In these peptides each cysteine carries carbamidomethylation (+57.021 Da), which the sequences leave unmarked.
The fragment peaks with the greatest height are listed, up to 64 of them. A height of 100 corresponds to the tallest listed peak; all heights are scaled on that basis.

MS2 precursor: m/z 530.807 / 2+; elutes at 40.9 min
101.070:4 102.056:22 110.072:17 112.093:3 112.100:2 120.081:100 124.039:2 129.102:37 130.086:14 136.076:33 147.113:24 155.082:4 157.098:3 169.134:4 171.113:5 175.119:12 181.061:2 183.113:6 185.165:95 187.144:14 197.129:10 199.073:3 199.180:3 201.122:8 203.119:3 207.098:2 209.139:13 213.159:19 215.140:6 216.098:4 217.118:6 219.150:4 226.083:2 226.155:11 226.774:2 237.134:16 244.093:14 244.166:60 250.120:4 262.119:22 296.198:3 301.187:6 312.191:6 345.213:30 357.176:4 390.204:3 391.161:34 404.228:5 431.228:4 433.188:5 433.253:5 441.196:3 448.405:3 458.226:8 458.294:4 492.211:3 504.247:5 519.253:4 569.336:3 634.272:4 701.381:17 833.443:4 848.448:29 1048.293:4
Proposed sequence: IVFNEITPK
Reliability: 99%
Modified residues: none | Intensity explained: 73% | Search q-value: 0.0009 | Source protein: DNA topoisomerase 1 (topA, S6A1D6) | Position in protein: 134-142 | Residues whose order the peaks leave open: I1-V2, N4-E5
Assignments: y1 147.113 | y2 244.166 | y3 345.213 | y4 458.294 | y6 701.381 | y7 848.448 | b2 213.159 | y1-H2O 129.102 | y1-NH3 130.086 | y2-H2O 226.155 | y5-H2O 569.336 | a2 185.165 | internal-IT-CO 187.144 | internal-IT-H2O 197.129 | internal-IT 215.140 | internal-NE-CO 216.098 | internal-NE-H2O 226.083 | internal-NE 244.093 | internal-FN 262.119 | internal-ITP 312.191 | internal-NEI 357.176 | internal-FNE 391.161 | internal-NEIT 458.226 | internal-FNEI 504.247 | immonium E 102.056 | immonium F 120.081

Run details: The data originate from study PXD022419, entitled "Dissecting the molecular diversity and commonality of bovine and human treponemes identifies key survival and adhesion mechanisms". Sample conditions: organism: Treponema pedis; material: cell pellet. Peptides were generated by digestion with trypsin. The instrument in this experiment was Q Exactive.